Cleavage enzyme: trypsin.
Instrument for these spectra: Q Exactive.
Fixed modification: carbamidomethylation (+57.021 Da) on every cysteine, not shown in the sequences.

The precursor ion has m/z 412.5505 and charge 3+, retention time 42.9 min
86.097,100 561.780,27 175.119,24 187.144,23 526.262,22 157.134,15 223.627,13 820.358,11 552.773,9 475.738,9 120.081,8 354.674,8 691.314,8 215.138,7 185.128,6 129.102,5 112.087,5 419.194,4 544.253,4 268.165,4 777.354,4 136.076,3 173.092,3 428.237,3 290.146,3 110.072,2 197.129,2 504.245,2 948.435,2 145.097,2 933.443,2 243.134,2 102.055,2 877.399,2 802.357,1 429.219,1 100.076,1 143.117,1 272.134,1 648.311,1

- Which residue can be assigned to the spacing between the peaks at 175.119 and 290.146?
  The separation is 115.027, consistent with aspartate (D) at residue mass 115.027.

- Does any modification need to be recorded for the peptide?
  Negative.

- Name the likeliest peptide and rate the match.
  {"IATLEFDRDR": "99%"}

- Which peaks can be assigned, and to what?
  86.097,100 [imm. L/I] 561.780,27 [y9^2] 175.119,24 [y1] 187.144,23 [TL-28 internal] 526.262,22 [y8^2] 157.134,15 [a2] 223.627,13 [y3^2] 820.358,11 [y6-17] 552.773,9 [y9-18^2] 475.738,9 [y7^2] 120.081,8 [imm. F] 354.674,8 [y5^2] 691.314,8 [y5-17] 215.138,7 [TL internal] 185.128,6 [b2] 129.102,5 [?] 112.087,5 [imm. R-17] 419.194,4 [y6^2] 544.253,4 [y4-17] 268.165,4 [b3-18] 777.354,4 [?] 136.076,3 [?] 173.092,3 [AT internal] 428.237,3 [y3-18] 290.146,3 [y2] 110.072,2 [?] 197.129,2 [TL-18 internal] 504.245,2 [?] 948.435,2 [?] 145.097,2 [AT-28 internal] 933.443,2 [y7-17] 243.134,2 [LE internal] 102.055,2 [imm. E] 877.399,2 [?] 802.357,1 [?] 429.219,1 [y3-17] 100.076,1 [?] 143.117,1 [?] 272.134,1 [y2-18] 648.311,1 [?]

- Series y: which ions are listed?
  y1, y2, y3, y5, y6, y7, y8 and y9.

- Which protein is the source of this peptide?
  Calcium-transporting ATPase 1, endoplasmic reticulum-type (ECA1, P92939), residues 506 to 515; number of other genes with the same peptide: 6.